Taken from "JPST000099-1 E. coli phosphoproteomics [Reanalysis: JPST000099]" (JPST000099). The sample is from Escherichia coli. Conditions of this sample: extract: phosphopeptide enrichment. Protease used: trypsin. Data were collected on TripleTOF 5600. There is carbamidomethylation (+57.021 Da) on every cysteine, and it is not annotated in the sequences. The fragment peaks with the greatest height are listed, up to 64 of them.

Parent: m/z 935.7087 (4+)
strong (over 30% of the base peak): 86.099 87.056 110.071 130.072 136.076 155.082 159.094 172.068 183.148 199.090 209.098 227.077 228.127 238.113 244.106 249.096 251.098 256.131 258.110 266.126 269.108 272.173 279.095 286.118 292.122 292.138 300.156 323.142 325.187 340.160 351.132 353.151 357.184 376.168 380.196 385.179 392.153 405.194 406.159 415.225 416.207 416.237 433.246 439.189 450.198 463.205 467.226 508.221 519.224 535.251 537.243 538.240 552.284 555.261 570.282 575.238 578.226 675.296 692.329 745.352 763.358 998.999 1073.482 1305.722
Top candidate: NGNVVDYQTGPIIWGEPGTNGQHAFYQLIHQGTK, 60%
Neutral mass: 3738.806 Da
Fragment annotation: b4+ at 385.179, H immonium at 110.071, W immonium at 159.094, b3+ at 286.118, internal TGP at 256.131, y5-H2O+ at 552.284, y4+ at 433.246, b5-NH3+ at 467.226, y18++ at 998.999, Y immonium at 136.076, y4-NH3+ at 416.207, internal YQTG at 450.198, y4-H2O+ at 415.225, a1+ at 87.056